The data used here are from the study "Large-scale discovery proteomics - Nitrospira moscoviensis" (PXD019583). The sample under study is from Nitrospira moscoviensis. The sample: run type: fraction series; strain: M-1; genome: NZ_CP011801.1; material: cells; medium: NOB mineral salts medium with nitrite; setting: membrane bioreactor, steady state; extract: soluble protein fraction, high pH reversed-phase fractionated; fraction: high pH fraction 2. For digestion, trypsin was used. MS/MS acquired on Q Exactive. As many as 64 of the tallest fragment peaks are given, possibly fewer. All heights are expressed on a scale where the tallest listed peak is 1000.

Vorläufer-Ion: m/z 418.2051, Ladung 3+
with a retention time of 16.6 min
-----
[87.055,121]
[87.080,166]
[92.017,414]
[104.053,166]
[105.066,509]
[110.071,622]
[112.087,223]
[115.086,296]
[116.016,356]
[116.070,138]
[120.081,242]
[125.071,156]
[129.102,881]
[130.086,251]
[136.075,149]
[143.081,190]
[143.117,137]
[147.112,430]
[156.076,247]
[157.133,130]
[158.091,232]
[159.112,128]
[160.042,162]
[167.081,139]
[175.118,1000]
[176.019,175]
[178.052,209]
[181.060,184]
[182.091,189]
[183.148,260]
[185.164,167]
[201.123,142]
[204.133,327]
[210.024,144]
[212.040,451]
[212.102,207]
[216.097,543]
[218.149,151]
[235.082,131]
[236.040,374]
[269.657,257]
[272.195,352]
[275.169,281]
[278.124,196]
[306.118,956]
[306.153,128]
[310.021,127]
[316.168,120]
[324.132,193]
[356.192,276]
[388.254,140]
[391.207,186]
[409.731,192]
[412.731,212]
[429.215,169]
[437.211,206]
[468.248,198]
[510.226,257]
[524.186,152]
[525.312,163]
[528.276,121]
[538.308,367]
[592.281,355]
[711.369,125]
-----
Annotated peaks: 87.055 a1; 110.071 Imm-H; 112.087 Imm-R-17; 136.075 Imm-Y; 158.091 y1-17; 175.118 y1; 212.102 b2; 316.168 y5^2; 429.215 y7^2
Putative peptide: NPPSPEHGVYR
ID confidence: 0.90
Modified residues: none; Elemental formula: C55H81N17O17; Calculated mass: 1251.5996 Da; Bond coverage: 4 of 10; Measured neutral mass: 1251.593 Da